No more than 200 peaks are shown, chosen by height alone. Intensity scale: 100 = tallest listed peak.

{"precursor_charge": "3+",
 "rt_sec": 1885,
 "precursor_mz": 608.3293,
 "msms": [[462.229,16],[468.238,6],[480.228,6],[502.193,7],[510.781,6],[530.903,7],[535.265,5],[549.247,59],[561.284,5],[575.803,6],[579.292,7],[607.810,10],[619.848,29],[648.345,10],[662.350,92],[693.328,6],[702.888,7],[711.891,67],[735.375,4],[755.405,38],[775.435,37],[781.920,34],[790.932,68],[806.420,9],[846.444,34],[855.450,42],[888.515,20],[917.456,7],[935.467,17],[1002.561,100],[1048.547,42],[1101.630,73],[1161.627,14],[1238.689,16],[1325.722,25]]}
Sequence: LEASPSHVNLILSTEGR
Posterior probability: 99%
Modifications: none; Calculated monoisotopic mass: 1821.9585 Da; Error: +4.2 ppm; Share of listed intensity explained: 86%; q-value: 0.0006; Order not fixed by the main ion series: L12-S13, T14-R17
Peak labels:
y_9	1002.561
y_6	662.350
y_10	1101.630
y_15 2+	790.932
y_13 2+	711.891
b_10	1048.547
y_16 2+	855.450
y_14 2+	755.405
y_7	775.435
y_16-H2O 2+	846.444
y_15-H2O 2+	781.920
y_11 2+	619.848
y_12	1325.722
y_8	888.515
b_9	935.467
y_4	462.229
y_11	1238.689
b_11	1161.627
PSHVNL internal	648.345
b_9-H2O	917.456
y_13-H2O 2+	702.888
b_9 2+	468.238
PSHVN internal	535.265

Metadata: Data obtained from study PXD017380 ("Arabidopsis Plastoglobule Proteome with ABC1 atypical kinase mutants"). The sample under study is from Arabidopsis thaliana. Sample conditions: strain: Col-0; time: 2.5 weeks growth; medium: soil, 16 hour photoperiod. Cleavage enzyme: trypsin. Note that the instrument was Q Exactive.